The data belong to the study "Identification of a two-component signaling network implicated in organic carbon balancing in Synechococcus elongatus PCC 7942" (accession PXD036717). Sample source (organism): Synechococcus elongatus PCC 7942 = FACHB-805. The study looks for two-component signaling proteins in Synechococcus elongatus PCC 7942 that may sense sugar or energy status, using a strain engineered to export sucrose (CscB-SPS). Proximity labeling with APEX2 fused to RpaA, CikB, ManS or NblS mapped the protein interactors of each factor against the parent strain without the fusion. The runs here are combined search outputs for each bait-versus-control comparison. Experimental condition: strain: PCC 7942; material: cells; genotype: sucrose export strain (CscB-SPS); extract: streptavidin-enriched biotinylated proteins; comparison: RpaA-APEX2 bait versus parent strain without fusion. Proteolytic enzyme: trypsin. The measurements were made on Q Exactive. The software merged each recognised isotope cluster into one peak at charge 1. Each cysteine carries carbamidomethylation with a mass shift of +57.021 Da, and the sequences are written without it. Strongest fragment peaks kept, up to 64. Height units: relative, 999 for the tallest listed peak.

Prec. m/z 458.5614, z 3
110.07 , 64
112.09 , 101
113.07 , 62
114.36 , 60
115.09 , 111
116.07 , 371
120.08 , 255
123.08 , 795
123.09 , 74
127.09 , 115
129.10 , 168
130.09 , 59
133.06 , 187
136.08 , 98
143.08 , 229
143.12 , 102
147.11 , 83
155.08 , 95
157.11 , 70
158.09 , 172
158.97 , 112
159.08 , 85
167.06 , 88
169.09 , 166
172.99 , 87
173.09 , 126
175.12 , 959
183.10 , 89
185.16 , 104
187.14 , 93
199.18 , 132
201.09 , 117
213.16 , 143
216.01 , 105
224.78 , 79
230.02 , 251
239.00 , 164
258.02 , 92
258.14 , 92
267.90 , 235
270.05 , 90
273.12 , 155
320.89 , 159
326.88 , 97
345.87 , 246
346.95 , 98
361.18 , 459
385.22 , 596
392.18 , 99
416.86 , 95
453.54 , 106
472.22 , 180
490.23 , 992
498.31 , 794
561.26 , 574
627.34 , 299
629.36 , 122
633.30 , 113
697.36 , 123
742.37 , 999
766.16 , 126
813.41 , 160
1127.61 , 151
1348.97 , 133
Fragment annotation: {"112.09": "Imm-R-NH3", "115.09": "int(AA-CO)", "120.08": "b2-NH3^2", "143.08": "int(AA)", "157.11": "y1-H2O", "158.09": "y1-NH3", "173.09": "int(AE-CO)", "175.12": "y1", "201.09": "int(AE)", "273.12": "y2-NH3", "361.18": "y3", "385.22": "b3", "472.22": "y4-H2O", "490.23": "y4", "498.31": "b4", "561.26": "y5", "627.34": "b5", "742.37": "b6", "813.41": "b7"}
Possible peptides:
- RVEIEDAAEADR, 99%
PTMs: none; Chemical formula: C55H92N18O23; Calculated mass: 1372.6583 Da; Precursor error: +3.0 ppm; Intensity explained: 54%; Protein: DNA gyrase subunit B (SEB0035, Q8GIT7); Observed mass: 1372.662 Da; Residues whose order the peaks leave open: R1-E3, A10-D11